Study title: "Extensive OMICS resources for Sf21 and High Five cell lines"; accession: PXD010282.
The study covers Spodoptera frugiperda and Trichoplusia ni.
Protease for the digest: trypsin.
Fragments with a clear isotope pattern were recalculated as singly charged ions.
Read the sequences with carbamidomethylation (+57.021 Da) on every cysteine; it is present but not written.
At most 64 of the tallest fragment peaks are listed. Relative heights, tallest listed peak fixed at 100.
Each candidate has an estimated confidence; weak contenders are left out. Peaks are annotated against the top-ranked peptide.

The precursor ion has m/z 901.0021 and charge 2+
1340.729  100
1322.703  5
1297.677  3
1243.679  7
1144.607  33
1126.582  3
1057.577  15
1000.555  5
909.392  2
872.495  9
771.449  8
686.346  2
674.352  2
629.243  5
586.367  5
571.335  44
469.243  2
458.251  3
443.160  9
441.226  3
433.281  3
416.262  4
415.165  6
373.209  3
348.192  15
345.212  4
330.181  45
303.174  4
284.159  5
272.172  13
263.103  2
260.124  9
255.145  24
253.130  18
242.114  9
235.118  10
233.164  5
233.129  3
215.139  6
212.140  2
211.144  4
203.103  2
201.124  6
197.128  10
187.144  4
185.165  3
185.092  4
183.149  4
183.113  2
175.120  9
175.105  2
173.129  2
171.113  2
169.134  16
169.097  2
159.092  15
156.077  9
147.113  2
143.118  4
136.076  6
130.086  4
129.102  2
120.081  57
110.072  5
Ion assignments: {"175.120": "y1 +R", "416.262": "y3 +LQ", "586.367": "y5 +GL", "771.449": "y7 +GQ", "872.495": "y8 +T", "1000.555": "y9 +Q", "1057.577": "y10 +G", "1144.607": "y11 +S", "1243.679": "y12 +V", "1340.729": "y13 +P", "201.124": "b2 +LS", "348.192": "b3 +F", "183.113": "b2-18", "330.181": "b3-18", "173.129": "a2", "143.118": "internal-GL-28", "169.134": "internal-PV-28", "171.113": "internal-GL", "183.149": "internal-LP-28", "197.128": "internal-PV", "211.144": "internal-LP", "284.159": "internal-PVS", "469.243": "internal-PVSGQ", "120.081": "immonium F"}
Proposed sequence: LSFLPVSGQTGQGLLQR
ID confidence: confident, 99%
Modified residues: none
Chemical formula: C80H133N23O24
Error: +0.1 ppm
Explained intensity: 58%
Precursor neutral mass: 1799.990 Da
Termini: one end was not made by the enzyme